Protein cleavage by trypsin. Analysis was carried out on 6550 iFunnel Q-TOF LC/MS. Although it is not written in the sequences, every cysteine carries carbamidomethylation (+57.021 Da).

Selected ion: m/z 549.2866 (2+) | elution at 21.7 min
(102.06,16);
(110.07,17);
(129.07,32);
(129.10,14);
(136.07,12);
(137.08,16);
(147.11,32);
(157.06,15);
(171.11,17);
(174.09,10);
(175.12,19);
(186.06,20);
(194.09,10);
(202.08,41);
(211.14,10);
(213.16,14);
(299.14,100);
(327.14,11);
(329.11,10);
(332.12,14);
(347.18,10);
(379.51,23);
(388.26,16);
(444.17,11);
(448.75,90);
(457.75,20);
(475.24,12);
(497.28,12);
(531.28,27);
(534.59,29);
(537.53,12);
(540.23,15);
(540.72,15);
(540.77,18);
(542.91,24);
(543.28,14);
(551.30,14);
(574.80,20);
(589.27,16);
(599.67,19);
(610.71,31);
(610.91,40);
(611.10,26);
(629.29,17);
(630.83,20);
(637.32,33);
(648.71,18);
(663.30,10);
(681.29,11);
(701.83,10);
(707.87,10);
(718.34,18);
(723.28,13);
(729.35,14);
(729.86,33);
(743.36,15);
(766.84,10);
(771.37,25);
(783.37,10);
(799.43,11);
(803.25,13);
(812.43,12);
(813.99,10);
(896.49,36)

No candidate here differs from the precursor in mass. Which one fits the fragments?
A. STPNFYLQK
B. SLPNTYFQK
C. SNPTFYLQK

C
Matched b and y ions stand at 3 for A, 1 for B and 7 for C.

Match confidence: 90%
Peak assignments: 299.14 b3 | 448.75 y7++ | 202.08 b2 | 896.49 y7 | 147.11 y1 | 540.77 precursor-NH3++ | 388.26 y3 | 136.07 imm(Y) | 799.43 y6 | 174.09 a2